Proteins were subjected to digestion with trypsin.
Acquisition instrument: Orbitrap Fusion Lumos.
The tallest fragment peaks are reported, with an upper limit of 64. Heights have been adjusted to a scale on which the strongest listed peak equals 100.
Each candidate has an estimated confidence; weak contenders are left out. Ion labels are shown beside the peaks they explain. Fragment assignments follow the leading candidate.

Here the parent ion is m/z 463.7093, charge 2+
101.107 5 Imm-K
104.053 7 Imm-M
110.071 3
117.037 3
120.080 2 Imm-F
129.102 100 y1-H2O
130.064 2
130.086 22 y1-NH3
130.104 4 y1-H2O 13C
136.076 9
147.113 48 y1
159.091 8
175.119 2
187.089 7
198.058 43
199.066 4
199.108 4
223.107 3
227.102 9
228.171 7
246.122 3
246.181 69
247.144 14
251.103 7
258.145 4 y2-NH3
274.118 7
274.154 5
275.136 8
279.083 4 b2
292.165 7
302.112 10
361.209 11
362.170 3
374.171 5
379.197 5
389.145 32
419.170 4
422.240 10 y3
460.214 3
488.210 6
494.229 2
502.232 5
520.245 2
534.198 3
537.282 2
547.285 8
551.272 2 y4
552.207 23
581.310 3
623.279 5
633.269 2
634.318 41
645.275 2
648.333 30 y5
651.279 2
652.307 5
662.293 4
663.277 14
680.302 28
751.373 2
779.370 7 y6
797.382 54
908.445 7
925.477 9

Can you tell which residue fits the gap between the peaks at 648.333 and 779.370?
The separation is 131.037, consistent with methionine (M) at residue mass 131.040.

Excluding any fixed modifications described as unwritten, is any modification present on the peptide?
Yes, list oxidation on M1.

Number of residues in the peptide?
Length: 7 residues.

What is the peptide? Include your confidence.
M(ox)MPEFQK (fairly high)

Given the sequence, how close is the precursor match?
The m/z should be 463.7092 in theory, so the error is +0.3 ppm.

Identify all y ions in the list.
y1, y3, y4, y5 and y6.

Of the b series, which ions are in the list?
b2.